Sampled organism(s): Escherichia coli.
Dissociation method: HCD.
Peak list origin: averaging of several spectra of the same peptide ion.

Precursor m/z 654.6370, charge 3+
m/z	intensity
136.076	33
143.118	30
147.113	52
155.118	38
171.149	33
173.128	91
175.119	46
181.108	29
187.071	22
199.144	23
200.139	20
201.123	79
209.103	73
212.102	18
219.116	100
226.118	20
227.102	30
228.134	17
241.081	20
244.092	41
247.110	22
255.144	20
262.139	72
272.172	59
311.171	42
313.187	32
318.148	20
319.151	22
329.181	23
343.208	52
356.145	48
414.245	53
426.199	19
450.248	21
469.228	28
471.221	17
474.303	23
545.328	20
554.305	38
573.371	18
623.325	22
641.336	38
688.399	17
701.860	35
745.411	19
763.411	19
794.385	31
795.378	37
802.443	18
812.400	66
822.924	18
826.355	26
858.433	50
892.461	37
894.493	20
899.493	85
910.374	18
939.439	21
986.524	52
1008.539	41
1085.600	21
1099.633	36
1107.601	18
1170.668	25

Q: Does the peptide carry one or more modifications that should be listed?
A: Yes. Modification(s): phosphorylation on S14.

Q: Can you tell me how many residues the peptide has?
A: Residues: 19.

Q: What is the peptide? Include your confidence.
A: {"ADGINPEELLGNSS(+79.97)AAAPR": "95%"}

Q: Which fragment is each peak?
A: 175.119 -> y1, 272.172 -> y2, 343.208 -> y3, 414.245 -> y4, 910.374 -> y9, 187.071 -> b2, 244.092 -> b3, 471.221 -> b5, 826.355 -> b8, 939.439 -> b9, 255.144 -> y2-NH3, 554.305 -> y6-H3PO4, 641.336 -> y7-H3PO4, 812.400 -> y9-H3PO4, 311.171 -> AAAP internal, 356.145 -> PEE internal, 469.228 -> PEEL internal

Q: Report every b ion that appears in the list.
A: b2, b3, b5, b8 and b9.

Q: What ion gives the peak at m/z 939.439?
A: m/z 939.439: b9, the first 9 residues (ADGINPEEL), charge 1+.

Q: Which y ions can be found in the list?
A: y1, y2, y3, y4 and y9.

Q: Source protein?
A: DNA-binding protein StpA (stpA, P0ACG1), residues 67 to 85.